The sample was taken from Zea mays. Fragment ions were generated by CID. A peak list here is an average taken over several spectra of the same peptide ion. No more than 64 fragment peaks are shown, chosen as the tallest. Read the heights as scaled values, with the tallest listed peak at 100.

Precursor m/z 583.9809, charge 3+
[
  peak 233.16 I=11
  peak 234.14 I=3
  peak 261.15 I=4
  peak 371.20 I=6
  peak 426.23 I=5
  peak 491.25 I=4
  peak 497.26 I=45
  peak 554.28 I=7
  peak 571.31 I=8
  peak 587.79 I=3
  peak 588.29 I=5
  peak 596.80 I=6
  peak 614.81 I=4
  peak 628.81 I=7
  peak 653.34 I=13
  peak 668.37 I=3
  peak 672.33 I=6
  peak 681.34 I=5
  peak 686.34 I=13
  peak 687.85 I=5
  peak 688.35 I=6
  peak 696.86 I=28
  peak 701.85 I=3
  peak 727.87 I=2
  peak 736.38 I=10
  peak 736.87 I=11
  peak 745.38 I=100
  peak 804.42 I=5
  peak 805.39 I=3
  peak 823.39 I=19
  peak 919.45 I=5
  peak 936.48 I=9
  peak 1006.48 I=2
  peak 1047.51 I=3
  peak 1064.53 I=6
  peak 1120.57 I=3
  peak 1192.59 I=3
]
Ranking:
1) FIPSLQQLHDSLHSK (prob. 99%)
Mods: none; Stretches of unproven order: F1-I2, S11-L12, S14-K15
What each peak is:
- 233.16: a2
- 234.14: y2
- 261.15: b2
- 371.20: y3
- 426.23: internal-PSLQ
- 497.26: y13^3
- 554.28: y5-NH3
- 571.31: y5
- 587.79: y10-H2O^2
- 588.29: y10-NH3^2
- 596.80: y10^2
- 653.34: y11^2
- 668.37: b6-H2O
- 686.34: y6
- 687.85: y12-H2O^2
- 688.35: y12-NH3^2
- 696.86: y12^2
- 736.38: y13-H2O^2
- 736.87: y13-NH3^2
- 745.38: y13^2
- 805.39: y7-H2O
- 823.39: y7
- 919.45: y8-NH3
- 936.48: y8
- 1047.51: y9-NH3
- 1064.53: y9
- 1192.59: y10